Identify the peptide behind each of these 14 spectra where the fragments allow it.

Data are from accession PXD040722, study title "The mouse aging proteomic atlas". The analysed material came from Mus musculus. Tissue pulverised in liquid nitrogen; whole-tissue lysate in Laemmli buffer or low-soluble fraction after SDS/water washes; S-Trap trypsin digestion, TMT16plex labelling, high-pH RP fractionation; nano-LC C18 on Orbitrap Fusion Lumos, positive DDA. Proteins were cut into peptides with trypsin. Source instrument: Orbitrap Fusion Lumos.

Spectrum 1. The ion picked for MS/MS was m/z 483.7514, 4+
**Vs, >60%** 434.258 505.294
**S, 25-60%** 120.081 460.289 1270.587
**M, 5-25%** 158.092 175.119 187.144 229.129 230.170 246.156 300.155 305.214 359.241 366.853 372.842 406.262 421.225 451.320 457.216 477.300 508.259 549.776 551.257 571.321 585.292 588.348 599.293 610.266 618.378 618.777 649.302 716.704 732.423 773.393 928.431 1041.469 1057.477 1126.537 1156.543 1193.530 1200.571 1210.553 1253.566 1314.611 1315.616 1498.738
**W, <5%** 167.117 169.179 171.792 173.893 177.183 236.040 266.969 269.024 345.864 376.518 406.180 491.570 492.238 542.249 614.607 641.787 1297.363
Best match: (tmtpro)-EAINVEQAFQTIAR plus a calcium ion in place of two protons (+37.947 Da), site not determined (prob. 90%)
Fragment matches: 120.081 [imm(F)], 158.092 [y(1)-NH3], 175.119 [y(1)], 229.129 [y(2)-NH3], 246.156 [y(2)], 305.214 [intact tag], 359.241 [y(3)], 406.262 [a(1)], 434.258 [b(1)], 460.289 [y(4)], 477.300 [a(2)], 505.294 [b(2)], 542.249 [y(9)-H2O++], 551.257 [y(9)++], 571.321 [y(5)-NH3], 588.348 [y(5)], 618.378 [b(3)], 649.302 [y(11)-NH3++], 732.423 [b(4)], 1126.537 [b(7)], 1200.571 [y(10)], 1314.611 [y(11)], 1315.616 [y(11) iso1], 1498.738 [y(13)]

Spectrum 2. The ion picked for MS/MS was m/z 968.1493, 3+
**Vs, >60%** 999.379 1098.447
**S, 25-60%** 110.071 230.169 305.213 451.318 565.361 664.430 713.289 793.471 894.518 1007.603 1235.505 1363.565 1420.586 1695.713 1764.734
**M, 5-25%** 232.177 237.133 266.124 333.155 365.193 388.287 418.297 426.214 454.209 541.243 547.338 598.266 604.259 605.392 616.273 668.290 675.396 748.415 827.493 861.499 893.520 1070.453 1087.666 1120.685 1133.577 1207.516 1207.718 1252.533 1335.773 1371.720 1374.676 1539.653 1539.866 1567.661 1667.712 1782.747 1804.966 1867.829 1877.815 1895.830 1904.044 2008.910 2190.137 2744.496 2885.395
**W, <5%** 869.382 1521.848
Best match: [+304.2071]-C[+45.9877]SGN[+0.9840]GGGDVHQGFQSLLTEVNK[+304.2071] (prob. 90%)
Fragment matches: 110.071 [imm(H)], 237.133 [internal VH], 266.124 [internal HQ], 305.213 [intact tag], 333.155 [internal QGF], 365.193 [internal VHQ], 426.214 [a(1)], 451.318 [y(1)], 454.209 [b(1)], 541.243 [b(2)], 565.361 [y(2)], 598.266 [b(3)], 664.430 [y(3)], 713.289 [b(4)], 793.471 [y(4)], 894.518 [y(5)], 999.379 [b(8)], 1007.603 [y(6)], 1070.453 [a(9)], 1098.447 [b(9)], 1120.685 [y(7)], 1207.516 [a(10)], 1207.718 [y(8)], 1235.505 [b(10)], 1335.773 [y(9)], 1363.565 [b(11)], 1420.586 [b(12)], 1521.848 [y(11)-H2O], 1539.653 [a(13)], 1539.866 [y(11)], 1567.661 [b(13)], 1667.712 [a(14)], 1695.713 [b(14)], 1764.734 [b(15)-H2O], 1782.747 [b(15)], 1804.966 [y(13)], 1867.829 [a(16)], 1877.815 [b(16)-H2O], 1895.830 [b(16)], 1904.044 [y(14)], 2008.910 [b(17)], 2190.137 [y(18)]

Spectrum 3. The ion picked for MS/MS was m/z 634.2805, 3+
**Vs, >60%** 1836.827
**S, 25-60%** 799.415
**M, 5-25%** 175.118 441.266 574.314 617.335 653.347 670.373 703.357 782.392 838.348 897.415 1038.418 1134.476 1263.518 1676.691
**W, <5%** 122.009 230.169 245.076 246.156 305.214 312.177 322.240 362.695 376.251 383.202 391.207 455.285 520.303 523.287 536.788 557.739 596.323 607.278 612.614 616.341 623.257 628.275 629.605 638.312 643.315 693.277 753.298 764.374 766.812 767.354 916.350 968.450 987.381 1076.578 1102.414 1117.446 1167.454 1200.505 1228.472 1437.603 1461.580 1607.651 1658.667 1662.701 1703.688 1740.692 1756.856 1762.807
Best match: [+304.2071]-AM[+15.9949]DEC[+45.9877]ADEGGRPQR (prob. 90%)
Fragment matches: 175.118 [y(1)], 305.214 [intact tag], 376.251 [b(1)], 383.202 [y(3)-NH3], 391.207 [y(7)-H2O++], 523.287 [b(2)], 574.314 [b(3)-CH4SO], 596.323 [y(5)-NH3], 623.257 [y(11)-H2O++], 628.275 [precursor-H2O+++], 638.312 [b(3)], 653.347 [y(6)-NH3], 670.373 [y(6)], 703.357 [b(4)-CH4SO], 767.354 [b(4)], 782.392 [y(7)-NH3], 799.415 [y(7)], 897.415 [y(8)-NH3], 916.350 [b(5)], 968.450 [y(9)-NH3], 987.381 [b(6)], 1038.418 [b(7)-CH4SO], 1102.414 [b(7)], 1117.446 [y(10)-NH3], 1134.476 [y(10)], 1167.454 [b(8)-CH4SO], 1263.518 [y(11)], 1437.603 [b(11)-CH4SO], 1461.580 [y(13)-CH4SO]

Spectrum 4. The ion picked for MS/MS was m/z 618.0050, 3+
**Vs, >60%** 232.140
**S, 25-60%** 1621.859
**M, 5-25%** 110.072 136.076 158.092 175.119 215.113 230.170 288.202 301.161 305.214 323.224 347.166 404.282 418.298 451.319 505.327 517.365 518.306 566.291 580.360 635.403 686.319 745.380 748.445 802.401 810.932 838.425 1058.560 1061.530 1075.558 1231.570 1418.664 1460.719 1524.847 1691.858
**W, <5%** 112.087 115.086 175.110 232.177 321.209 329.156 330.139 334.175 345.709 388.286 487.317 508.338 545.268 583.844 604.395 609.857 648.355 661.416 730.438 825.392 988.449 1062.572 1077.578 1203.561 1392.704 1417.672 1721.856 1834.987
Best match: (tmtpro)-LSVGSVYRPNQN(deam)GR (prob. 99%)
Elemental formula: C73[13C]7H131N23[15N]2O25
Fragment matches: 112.087 [imm(R-NH3)], 136.076 [imm(Y)], 158.092 [y(1)-NH3], 175.119 [y(1)], 215.113 [y(2)-NH3], 232.140 [y(2)], 305.214 [intact tag], 329.156 [y(3)-H2O], 330.139 [y(3)-NH3], 347.166 [y(3)], 418.298 [b(1)], 487.317 [b(2)-H2O], 505.327 [b(2)], 583.844 [b(8)++], 604.395 [b(3)], 661.416 [b(4)], 686.319 [y(6)], 730.438 [b(5)-H2O], 748.445 [b(5)], 810.932 [b(12)++], 825.392 [y(7)-NH3], 988.449 [y(8)-NH3], 1231.570 [y(11)-NH3], 1417.672 [y(13)-NH3]

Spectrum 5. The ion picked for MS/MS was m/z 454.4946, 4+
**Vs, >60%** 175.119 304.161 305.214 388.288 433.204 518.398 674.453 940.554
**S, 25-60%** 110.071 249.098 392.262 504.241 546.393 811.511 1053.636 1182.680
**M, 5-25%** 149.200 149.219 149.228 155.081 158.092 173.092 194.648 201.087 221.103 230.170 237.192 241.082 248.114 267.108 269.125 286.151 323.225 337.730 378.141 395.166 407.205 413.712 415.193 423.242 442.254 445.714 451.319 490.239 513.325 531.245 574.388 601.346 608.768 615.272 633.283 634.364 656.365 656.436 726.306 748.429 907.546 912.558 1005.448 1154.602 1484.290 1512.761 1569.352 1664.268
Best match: K(tmtpro)IQHELEEAEER (prob. 50%) or K(tmtpro)LQHELEEAEER (prob. 50%)
I/L variants: identical fragment masses.
Fragment matches, taking the likeliest candidate: 110.071 [imm(H)], 158.092 [y(1)-NH3], 173.092 [internal EA-CO], 175.119 [y(1)], 201.087 [internal EA], 249.098 [internal HE-H2O], 267.108 [internal HE], 286.151 [y(2)-H2O], 304.161 [y(2)], 305.214 [intact tag], 337.730 [b(3)++], 395.166 [internal QHE], 415.193 [y(3)-H2O], 433.204 [y(3)], 504.241 [y(4)], 518.398 [a(2)], 546.393 [b(2)], 615.272 [y(5)-H2O], 633.283 [y(5)], 656.365 [b(8)++], 656.436 [b(3)-H2O], 674.453 [b(3)], 811.511 [b(4)], 912.558 [a(5)], 940.554 [b(5)], 1053.636 [b(6)], 1182.680 [b(7)]

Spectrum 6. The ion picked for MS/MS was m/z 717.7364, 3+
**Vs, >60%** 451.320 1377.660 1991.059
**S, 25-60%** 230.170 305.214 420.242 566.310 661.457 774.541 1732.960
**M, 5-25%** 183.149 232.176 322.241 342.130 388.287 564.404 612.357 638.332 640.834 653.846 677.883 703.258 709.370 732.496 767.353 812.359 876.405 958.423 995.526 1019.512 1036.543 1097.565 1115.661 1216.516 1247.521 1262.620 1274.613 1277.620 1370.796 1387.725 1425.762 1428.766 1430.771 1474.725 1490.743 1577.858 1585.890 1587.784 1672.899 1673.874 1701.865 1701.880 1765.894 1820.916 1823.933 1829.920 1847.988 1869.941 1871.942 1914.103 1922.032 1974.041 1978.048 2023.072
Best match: (tmtpro)-DEW(diox)LRPEDLPIK(tmtpro) (prob. 90%)
Elemental formula: C85[13C]14H157N19[15N]4O29
Fragment matches: 305.214 [intact tag], 342.130 [internal PED], 420.242 [b(1)], 451.320 [y(1)], 564.404 [y(2)], 661.457 [y(3)], 767.353 [b(3)], 774.541 [y(4)], 1019.512 [b(5)-NH3], 1036.543 [b(5)], 1115.661 [y(7)], 1377.660 [b(8)], 1490.743 [b(9)], 1585.890 [y(10)-NH3], 1587.784 [b(10)]

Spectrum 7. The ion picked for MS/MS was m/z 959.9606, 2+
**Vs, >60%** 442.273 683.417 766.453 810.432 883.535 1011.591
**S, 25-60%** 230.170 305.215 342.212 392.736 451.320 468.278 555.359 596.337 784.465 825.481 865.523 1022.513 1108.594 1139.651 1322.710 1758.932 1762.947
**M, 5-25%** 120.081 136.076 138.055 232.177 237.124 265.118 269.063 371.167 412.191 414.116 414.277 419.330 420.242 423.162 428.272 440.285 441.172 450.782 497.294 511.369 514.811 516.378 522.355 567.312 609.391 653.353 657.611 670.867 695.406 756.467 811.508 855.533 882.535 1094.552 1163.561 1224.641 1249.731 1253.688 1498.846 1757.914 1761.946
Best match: [+304.2071]-HLQTVQQNSFYTC[+45.9877] (prob. 90%)
Fragment matches: 120.081 [imm(F)], 136.076 [imm(Y)], 237.124 [internal YT-CO], 265.118 [internal YT], 269.063 [y(2)], 305.215 [intact tag], 371.167 [internal QQN], 414.116 [y(3)-H2O], 414.277 [a(1)], 442.273 [b(1)], 497.294 [b(6)-H2O++], 555.359 [b(2)], 670.867 [b(9)++], 683.417 [b(3)], 756.467 [a(4)], 766.453 [b(4)-H2O], 784.465 [b(4)], 855.533 [a(5)], 865.523 [b(5)-H2O], 883.535 [b(5)], 1011.591 [b(6)], 1139.651 [b(7)], 1253.688 [b(8)], 1322.710 [b(9)-H2O]

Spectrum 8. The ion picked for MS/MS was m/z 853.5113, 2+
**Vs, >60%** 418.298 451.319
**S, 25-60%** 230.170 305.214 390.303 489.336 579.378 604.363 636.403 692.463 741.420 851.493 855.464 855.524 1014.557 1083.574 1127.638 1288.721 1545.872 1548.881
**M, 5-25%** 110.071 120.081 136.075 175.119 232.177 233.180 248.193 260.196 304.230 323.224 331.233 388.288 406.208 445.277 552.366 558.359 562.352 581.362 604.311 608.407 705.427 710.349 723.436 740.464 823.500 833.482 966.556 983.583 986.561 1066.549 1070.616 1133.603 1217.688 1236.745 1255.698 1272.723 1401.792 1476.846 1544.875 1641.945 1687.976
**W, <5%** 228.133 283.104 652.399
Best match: (tmtpro)-IAFSQYLQK(tmtpro) (prob. 99%)
Elemental formula: C68[13C]14H130N14[15N]4O20; Cleavage: one end was not made by the enzyme
Fragment matches: 120.081 [imm(F)], 136.075 [imm(Y)], 305.214 [intact tag], 390.303 [a(1)], 418.298 [b(1)], 451.319 [y(1)], 489.336 [b(2)], 562.352 [y(2)-NH3], 579.378 [y(2)], 608.407 [a(3)], 636.403 [b(3)], 692.463 [y(3)], 705.427 [b(4)-H2O], 723.436 [b(4)], 823.500 [a(5)], 833.482 [b(5)-H2O], 851.493 [b(5)], 855.524 [y(4)], 966.556 [y(5)-NH3], 983.583 [y(5)], 986.561 [a(6)], 1014.557 [b(6)], 1070.616 [y(6)], 1127.638 [b(7)], 1217.688 [y(7)], 1255.698 [b(8)], 1288.721 [y(8)]

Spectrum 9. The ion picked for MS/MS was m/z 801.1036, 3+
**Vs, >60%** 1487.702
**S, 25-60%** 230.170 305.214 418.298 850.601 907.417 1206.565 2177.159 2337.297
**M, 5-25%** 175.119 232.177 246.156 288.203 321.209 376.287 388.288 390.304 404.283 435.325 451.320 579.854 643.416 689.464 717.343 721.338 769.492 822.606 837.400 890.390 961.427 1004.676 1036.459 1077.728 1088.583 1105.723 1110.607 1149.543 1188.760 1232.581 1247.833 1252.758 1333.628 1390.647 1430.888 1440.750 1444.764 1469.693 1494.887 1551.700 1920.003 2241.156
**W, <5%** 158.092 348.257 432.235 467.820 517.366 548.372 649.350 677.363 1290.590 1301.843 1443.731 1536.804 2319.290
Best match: (tmtpro)-LK(tmtpro)PGTM(ox)IEW(kyn)GNNWAR (prob. 65%) or (tmtpro)-LK(tmtpro)PGTM(ox)IEWGNNW(kyn)AR (prob. 10%)
The site of the modification is ambiguous.
Fragment matches, taking the likeliest candidate: 158.092 [y(1)-NH3], 175.119 [y(1)], 246.156 [y(2)], 305.214 [intact tag], 390.304 [a(1)], 418.298 [b(1)], 432.235 [y(3)], 717.343 [y(6)], 822.606 [a(2)], 850.601 [b(2)], 890.390 [y(7)-NH3], 907.417 [y(7)], 1004.676 [b(4)], 1036.459 [y(8)], 1077.728 [a(5)], 1105.723 [b(5)], 1149.543 [y(9)], 1188.760 [b(6)-CH4SO], 1232.581 [y(10)-CH4SO], 1252.758 [b(6)], 1301.843 [b(7)-CH4SO], 1333.628 [y(11)-CH4SO], 1390.647 [y(12)-CH4SO], 1430.888 [b(8)-CH4SO], 1487.702 [y(13)-CH4SO], 1494.887 [b(8)], 1551.700 [y(13)], 1920.003 [y(14)-CH4SO]

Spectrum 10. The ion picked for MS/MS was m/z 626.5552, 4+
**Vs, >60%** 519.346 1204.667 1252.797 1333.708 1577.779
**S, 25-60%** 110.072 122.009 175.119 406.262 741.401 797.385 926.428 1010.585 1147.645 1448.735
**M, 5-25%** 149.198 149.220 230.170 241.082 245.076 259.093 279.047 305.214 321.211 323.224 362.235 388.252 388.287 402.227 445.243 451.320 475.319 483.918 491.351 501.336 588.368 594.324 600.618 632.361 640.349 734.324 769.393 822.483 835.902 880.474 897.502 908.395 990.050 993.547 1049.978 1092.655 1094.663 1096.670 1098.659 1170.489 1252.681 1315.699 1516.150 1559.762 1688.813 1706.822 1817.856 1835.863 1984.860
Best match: [+304.2071]-TLC[+45.9877]EEEDEGHIRPQQAAAR (prob. 90%)
Fragment matches: 110.072 [imm(H)], 175.119 [y(1)], 241.082 [internal EE-H2O], 245.076 [internal ED], 259.093 [internal EE], 279.047 [internal C[+45.9877]E], 305.214 [intact tag], 402.227 [y(11)+++], 406.262 [b(1)], 445.243 [y(12)+++], 491.351 [a(2)], 501.336 [b(2)-H2O], 519.346 [b(2)], 594.324 [y(11)-NH3++], 640.349 [a(3)], 741.401 [y(7)], 769.393 [a(4)], 797.385 [b(4)], 880.474 [y(8)-NH3], 897.502 [y(8)], 926.428 [b(5)], 1010.585 [y(9)], 1049.978 [b(15)-NH3++], 1147.645 [y(10)], 1170.489 [b(7)], 1204.667 [y(11)], 1315.699 [y(12)-H2O], 1333.708 [y(12)], 1448.735 [y(13)], 1559.762 [y(14)-H2O], 1577.779 [y(14)], 1688.813 [y(15)-H2O], 1706.822 [y(15)], 1817.856 [y(16)-H2O], 1835.863 [y(16)], 1984.860 [y(17)]

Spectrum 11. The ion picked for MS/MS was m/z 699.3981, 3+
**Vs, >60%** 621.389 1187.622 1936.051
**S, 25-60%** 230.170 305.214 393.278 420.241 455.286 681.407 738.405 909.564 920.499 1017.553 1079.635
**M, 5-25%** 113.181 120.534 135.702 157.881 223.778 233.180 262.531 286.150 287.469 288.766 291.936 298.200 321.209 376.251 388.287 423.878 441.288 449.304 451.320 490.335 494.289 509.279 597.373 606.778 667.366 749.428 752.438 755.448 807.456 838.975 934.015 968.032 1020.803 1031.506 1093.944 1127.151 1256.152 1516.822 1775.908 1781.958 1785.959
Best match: (tmtpro)-DGK(tmtpro)P(ox)GPP(ox)GEP(ox)GK(tmtpro) (prob. 75%)
Fragment matches: 305.214 [intact tag], 420.241 [b(1)], 451.320 [y(1)], 455.286 [b(3)++], 509.279 [y(7)++], 621.389 [y(3)], 738.405 [b(9)++], 807.456 [y(5)], 838.975 [y(11)++], 909.564 [b(3)], 920.499 [y(6)], 1017.553 [y(7)], 1079.635 [b(5)], 1187.622 [y(9)]

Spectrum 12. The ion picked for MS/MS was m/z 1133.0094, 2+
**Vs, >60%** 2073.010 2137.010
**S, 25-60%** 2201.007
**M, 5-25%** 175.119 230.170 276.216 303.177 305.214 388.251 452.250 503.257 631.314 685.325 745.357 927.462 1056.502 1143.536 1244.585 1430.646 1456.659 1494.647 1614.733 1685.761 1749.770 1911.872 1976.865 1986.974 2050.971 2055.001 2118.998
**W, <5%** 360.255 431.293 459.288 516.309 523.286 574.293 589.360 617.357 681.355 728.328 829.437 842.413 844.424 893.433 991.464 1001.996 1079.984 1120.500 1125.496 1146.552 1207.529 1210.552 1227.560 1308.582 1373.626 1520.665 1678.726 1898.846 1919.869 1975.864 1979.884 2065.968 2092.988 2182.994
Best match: (tmtpro)-M(diox)AGTMETSEM(ox)VNGAAEQR (prob. 20%) or (tmtpro)-MAGTM(diox)ETSEM(ox)VNGAAEQR (prob. 15%)
The site of the modification is ambiguous.
Fragment matches, taking the likeliest candidate: 175.119 [y(1)], 303.177 [y(2)], 305.214 [intact tag], 503.257 [y(4)], 574.293 [y(5)], 631.314 [y(6)], 728.328 [y(7)-NH3], 745.357 [y(7)], 844.424 [y(8)], 927.462 [y(9)-CH4SO], 991.464 [y(9)], 1056.502 [y(10)-CH4SO], 1120.500 [y(10)], 1143.536 [y(11)-CH4SO], 1207.529 [y(11)], 1244.585 [y(12)-CH4SO], 1308.582 [y(12)], 1373.626 [y(13)-CH4SO], 1456.659 [b(11)-CH4SO], 1520.665 [b(11)], 1898.846 [b(16)-CH4SO]

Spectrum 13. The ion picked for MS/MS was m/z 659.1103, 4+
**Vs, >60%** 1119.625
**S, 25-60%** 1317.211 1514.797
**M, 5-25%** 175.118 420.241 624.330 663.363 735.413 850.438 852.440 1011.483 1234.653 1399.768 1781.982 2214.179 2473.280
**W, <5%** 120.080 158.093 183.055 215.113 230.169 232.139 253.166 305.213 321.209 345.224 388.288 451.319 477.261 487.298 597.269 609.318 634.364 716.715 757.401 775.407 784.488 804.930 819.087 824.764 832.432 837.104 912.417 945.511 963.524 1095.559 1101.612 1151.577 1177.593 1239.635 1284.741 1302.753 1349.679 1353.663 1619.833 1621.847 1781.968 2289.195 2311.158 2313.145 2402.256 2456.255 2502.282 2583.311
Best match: (tmtpro)-DGFIDK(tmtpro)N(deam)DLRDTFAALGR (prob. 99%)
Elemental formula: C104[13C]14H187N27[15N]4O36
Fragment matches: 120.080 [imm(F)], 158.093 [y(1)-NH3], 175.118 [y(1)], 215.113 [y(2)-NH3], 232.139 [y(2)], 305.213 [intact tag], 345.224 [y(3)], 420.241 [b(1)], 477.261 [b(2)], 487.298 [y(5)], 609.318 [y(11)-NH3++], 624.330 [b(3)], 634.364 [y(6)], 663.363 [internal DK(tmtpro)N(deam)], 735.413 [y(7)], 832.432 [y(8)-H2O], 850.438 [y(8)], 852.440 [b(5)], 1101.612 [y(10)-H2O], 1119.625 [y(10)], 1234.653 [y(11)], 1284.741 [b(6)], 1317.211 [precursor++], 1349.679 [y(12)], 1399.768 [b(7)], 1514.797 [b(8)], 1781.982 [y(13)], 2214.179 [y(17)], 2289.195 [b(15)]

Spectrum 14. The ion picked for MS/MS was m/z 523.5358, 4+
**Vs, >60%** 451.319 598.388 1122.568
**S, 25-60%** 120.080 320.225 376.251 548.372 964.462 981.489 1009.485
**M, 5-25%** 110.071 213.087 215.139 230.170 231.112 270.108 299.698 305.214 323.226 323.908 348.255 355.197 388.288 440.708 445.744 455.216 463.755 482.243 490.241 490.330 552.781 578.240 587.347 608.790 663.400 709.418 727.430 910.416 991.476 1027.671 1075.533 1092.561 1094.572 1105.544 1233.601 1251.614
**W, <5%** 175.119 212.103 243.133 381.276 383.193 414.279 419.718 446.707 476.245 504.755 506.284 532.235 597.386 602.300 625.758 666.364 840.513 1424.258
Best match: (tmtpro)-APNSPDVLEIEFK(tmtpro) and an aluminium ion in place of three protons (+23.958 Da), position not fixed by the fragments (prob. 90%)
Fragment matches: 120.080 [imm(F)], 212.103 [internal PN], 215.139 [internal LE-CO], 243.133 [internal LE], 299.698 [y(2)++], 305.214 [intact tag], 348.255 [a(1)], 376.251 [b(1)], 451.319 [y(1)], 578.240 [internal PD(al)VLE], 587.347 [b(3)], 598.388 [y(2)], 709.418 [y(3)-H2O], 727.430 [y(3)], 840.513 [y(4)], 910.416 [b(6)], 981.489 [a(7)], 991.476 [b(7)-H2O], 1009.485 [b(7)], 1094.572 [a(8)], 1105.544 [b(8)-NH3], 1122.568 [b(8)], 1233.601 [b(9)-H2O], 1251.614 [b(9)]